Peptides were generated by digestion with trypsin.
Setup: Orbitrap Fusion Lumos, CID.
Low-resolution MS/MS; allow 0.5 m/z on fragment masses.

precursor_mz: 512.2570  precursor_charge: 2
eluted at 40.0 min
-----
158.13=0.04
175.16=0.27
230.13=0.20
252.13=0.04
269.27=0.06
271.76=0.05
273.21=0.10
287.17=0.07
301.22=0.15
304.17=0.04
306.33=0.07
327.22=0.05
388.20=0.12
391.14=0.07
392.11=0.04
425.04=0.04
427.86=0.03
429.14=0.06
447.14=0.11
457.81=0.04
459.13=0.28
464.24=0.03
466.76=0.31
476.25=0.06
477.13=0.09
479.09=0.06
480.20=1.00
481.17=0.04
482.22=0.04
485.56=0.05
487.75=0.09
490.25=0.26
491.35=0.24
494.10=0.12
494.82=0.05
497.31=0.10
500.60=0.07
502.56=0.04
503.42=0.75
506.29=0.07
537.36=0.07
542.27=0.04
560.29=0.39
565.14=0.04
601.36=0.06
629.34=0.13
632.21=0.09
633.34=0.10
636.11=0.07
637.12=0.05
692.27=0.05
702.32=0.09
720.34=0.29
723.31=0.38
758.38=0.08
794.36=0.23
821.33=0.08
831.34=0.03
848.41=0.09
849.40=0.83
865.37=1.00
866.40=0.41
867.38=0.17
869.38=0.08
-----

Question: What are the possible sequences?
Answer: (tmt)-ASATC(cam)ER [firm]

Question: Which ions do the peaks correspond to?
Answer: 849.40 is b6 | 503.42 is precursor-H2O++ | 560.29 is b4 | 723.31 is y6 | 720.34 is b5 | 459.13 is b3 | 175.16 is y1 | 301.22 is b1 | 388.20 is b2 | 447.14 is y3-NH3 | 273.21 is a1 | 702.32 is b5-H2O | 287.17 is y2-NH3 | 542.27 is b4-H2O | 304.17 is y2 | 565.14 is y4 | 158.13 is y1-NH3 | 464.24 is y3 | 831.34 is b6-H2O

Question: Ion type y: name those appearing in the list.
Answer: y1, y2, y3, y4 and y6.

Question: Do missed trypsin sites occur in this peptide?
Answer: Missed cleavages: none.

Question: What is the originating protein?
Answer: LIM and senescent cell antigen-like-containing domain protein (RGD1560732_predicted, A6K3T2), residues 87 to 93 (not unique: other genes encoding it, 1).